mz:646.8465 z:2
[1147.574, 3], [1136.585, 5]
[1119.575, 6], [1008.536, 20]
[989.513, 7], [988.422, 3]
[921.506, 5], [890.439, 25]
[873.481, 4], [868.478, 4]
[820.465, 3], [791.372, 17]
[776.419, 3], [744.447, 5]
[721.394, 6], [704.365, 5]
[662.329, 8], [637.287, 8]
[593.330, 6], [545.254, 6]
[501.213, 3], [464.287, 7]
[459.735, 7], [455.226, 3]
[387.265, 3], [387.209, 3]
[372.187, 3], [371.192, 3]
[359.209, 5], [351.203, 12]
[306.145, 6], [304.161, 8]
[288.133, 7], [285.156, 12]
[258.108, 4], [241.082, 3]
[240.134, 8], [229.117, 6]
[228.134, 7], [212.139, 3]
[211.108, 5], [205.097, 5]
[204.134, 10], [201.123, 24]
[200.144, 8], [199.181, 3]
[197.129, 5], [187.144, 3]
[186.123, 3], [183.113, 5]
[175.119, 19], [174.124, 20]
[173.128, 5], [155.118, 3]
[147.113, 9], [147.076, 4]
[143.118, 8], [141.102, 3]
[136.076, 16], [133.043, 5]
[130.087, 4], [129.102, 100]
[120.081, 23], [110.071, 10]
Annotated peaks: 147.113 [y1 +K], 204.134 [y2 +G], 351.203 [y3 +F], 464.287 [y4 +I], 593.330 [y5 +E], 721.394 [y6 +Q], 921.506 [y8 +TV], 1008.536 [y9 +S], 1136.585 [y10 +Q], 285.156 [b2 +[Carbamidomethyl]-VQ], 372.187 [b3 +S], 130.087 [y1-NH3], 186.123 [y2-H2O], 704.365 [y6-NH3], 1119.575 [y10-NH3], 455.226 [b4-H2O], 129.102 [a1], 173.128 [TV-CO internal], 183.113 [TV-H2O internal], 201.123 [TV internal], 205.097 [FG internal], 228.134 [VQ internal], 258.108 [QE internal], 371.192 [QEI internal], 120.081 [imm F]
Best hit: [Carbamidomethyl]-VQSTVQEIFGK
Certainty: fairly high
Other possibilities: none
Mass error: +1.0 ppm | Share of listed intensity explained: 52% | Backbone bonds with an ion: 9 of 10 | Protein match: Heat shock 70 kDa protein cognate 5 (GEV33_010025, A0A8J6LB55) | Species: Tenebrio molitor | Observed mass: 1291.678 Da

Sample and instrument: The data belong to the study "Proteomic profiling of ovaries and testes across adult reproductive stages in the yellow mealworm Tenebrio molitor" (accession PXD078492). The sample was sourced from Tenebrio molitor. The sample: material: ovary; time: 1 days post-eclosion. Enzyme used for proteolysis: trypsin. Recorded with HCD fragmentation (instrument: Q Exactive HF).